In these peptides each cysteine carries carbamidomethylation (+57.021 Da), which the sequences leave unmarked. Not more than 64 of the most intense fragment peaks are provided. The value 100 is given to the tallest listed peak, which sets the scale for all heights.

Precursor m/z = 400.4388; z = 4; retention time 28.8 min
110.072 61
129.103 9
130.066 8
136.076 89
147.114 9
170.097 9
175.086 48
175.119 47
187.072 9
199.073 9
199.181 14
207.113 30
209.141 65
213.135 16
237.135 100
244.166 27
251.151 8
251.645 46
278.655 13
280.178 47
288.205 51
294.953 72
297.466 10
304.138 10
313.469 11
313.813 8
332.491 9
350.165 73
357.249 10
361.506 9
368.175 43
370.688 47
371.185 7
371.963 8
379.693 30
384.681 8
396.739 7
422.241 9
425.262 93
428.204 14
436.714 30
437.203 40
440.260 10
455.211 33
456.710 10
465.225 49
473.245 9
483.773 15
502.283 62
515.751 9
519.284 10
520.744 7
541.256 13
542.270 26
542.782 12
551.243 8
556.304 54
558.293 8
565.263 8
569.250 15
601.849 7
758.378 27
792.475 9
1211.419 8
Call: HVMSNTGNWM(ox)HIR
Estimated probability: 0.70
Close rivals: HVMSNTGNW(ox)MHIR (0.30)
From protein: Nucleoporin NUP35 (NUP35, Q8NFH5)
Peak annotations for the leading candidate:
110.072 61 Imm-H
129.103 9 n/a
130.066 8 n/a
136.076 89 n/a
147.114 9 n/a
170.097 9 n/a
175.086 48 n/a
175.119 47 y1
187.072 9 n/a
199.073 9 n/a
199.181 14 n/a
207.113 30 n/a
209.141 65 a2
213.135 16 y3++
237.135 100 b2
244.166 27 n/a
251.151 8 int HI
251.645 46 n/a
278.655 13 n/a
280.178 47 n/a
288.205 51 y2
294.953 72 n/a
297.466 10 n/a
304.138 10 n/a
313.469 11 n/a
313.813 8 n/a
332.491 9 n/a
350.165 73 b3-H2O
357.249 10 n/a
361.506 9 n/a
368.175 43 b3
370.688 47 n/a
371.185 7 n/a
371.963 8 n/a
379.693 30 y5++
384.681 8 n/a
396.739 7 n/a
422.241 9 n/a
425.262 93 y3
428.204 14 y6-NH3++
436.714 30 y6++
437.203 40 b4-H2O
440.260 10 n/a
455.211 33 b4
456.710 10 y7-NH3++
465.225 49 y7++
473.245 9 n/a
483.773 15 n/a
502.283 62 n/a
515.751 9 y8++
519.284 10 n/a
520.744 7 n/a
541.256 13 a5
542.270 26 n/a
542.782 12 n/a
551.243 8 b5-H2O
556.304 54 n/a
558.293 8 n/a
565.263 8 n/a
569.250 15 b5
601.849 7 n/a
758.378 27 y5
792.475 9 n/a
1211.419 8 n/a

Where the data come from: Material from Homo sapiens was analysed. Digestion: trypsin. Peptide fragmentation: HCD.